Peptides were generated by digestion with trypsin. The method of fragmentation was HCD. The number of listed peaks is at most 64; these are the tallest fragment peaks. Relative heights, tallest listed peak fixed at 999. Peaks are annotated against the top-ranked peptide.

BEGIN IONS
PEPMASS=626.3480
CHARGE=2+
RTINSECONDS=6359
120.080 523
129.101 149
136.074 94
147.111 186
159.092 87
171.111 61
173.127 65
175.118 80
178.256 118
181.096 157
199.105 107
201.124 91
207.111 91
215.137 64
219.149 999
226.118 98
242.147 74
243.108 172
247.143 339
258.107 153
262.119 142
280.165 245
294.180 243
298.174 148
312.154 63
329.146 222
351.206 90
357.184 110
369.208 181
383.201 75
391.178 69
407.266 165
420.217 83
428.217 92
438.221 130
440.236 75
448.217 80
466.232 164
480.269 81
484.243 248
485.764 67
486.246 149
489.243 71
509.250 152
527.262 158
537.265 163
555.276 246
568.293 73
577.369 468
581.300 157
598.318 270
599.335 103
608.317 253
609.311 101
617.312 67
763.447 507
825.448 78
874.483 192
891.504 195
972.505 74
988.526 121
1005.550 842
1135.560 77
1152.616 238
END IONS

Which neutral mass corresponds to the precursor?
Subtract 1.00728 from the m/z and multiply the result by 2: 1250.681 Da.

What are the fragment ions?
147.111 is y(1), 294.180 is y(2), 407.266 is y(3), 577.369 is y(5), 763.447 is y(6), 891.504 is y(7), 1005.550 is y(8), 1152.616 is y(9), 247.143 is b(2), 489.243 is b(4), 129.101 is y(1)-H2O, 874.483 is y(7)-NH3, 988.526 is y(8)-NH3, 568.293 is y(9)-NH3^2, 219.149 is a(2), 171.111 is int(GL), 243.108 is int(NQ), 262.119 is int(FN), 120.080 is Imm-F, 159.092 is Imm-W

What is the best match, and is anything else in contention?
VFNQWGLLFK (near certain, 99%)

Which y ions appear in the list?
y1, y2, y3, y5, y6, y7, y8 and y9.

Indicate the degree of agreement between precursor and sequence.
By calculation the m/z is 626.3479, which means an error of +0.2 ppm.

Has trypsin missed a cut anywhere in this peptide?
There are none.

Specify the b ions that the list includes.
b2 and b4.